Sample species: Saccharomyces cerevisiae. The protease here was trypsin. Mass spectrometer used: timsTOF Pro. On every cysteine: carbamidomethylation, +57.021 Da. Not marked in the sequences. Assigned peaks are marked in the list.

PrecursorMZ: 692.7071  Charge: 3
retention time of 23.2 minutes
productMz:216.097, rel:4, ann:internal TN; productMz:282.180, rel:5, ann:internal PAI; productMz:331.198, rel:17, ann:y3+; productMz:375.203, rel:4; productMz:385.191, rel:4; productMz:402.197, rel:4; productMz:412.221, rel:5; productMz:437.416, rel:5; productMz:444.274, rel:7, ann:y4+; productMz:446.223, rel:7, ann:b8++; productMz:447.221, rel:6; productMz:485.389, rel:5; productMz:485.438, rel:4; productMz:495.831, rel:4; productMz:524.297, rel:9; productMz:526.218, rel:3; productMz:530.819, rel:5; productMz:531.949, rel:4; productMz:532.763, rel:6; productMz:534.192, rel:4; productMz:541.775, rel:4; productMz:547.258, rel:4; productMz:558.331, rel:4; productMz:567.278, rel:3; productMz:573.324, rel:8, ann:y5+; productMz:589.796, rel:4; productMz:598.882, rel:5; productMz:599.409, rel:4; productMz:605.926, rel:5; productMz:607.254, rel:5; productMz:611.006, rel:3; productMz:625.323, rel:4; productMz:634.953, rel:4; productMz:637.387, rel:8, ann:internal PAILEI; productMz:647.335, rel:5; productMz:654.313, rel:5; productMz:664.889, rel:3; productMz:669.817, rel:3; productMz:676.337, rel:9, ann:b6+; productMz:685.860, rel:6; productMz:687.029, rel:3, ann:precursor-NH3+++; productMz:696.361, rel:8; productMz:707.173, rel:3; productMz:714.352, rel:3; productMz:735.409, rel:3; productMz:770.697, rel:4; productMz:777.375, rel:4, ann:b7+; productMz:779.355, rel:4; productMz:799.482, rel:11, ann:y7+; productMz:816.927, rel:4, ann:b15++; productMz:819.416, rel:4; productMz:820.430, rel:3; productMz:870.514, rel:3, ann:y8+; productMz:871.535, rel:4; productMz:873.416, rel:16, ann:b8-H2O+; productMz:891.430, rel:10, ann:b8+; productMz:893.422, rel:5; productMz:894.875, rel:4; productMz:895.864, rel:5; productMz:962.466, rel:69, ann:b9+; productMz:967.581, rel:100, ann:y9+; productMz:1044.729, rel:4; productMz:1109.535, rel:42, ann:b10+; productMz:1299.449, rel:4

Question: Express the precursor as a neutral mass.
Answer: 2075.099 Da; that is (m/z − 1.00728) times 3.

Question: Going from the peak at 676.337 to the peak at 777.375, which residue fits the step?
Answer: The gap comes to 101.038. The residue that fits is threonine (T), residue mass 101.048.

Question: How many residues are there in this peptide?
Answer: 19 amino acid residues.

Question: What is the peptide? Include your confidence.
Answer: ARVDSFTNAFPAILEIPSK (confidence 0.99)

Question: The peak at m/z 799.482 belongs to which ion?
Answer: The peak at m/z 799.482 is assigned to y7+, which represents the last 7 residues (ILEIPSK), charge 1+.

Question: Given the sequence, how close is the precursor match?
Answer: Calculated m/z 692.7090 implies an error of -2.7 ppm.

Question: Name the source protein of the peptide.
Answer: V-type proton ATPase subunit F (VMA7, P39111), residues 79 to 97.

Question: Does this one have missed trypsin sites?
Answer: 1 in total, after R2.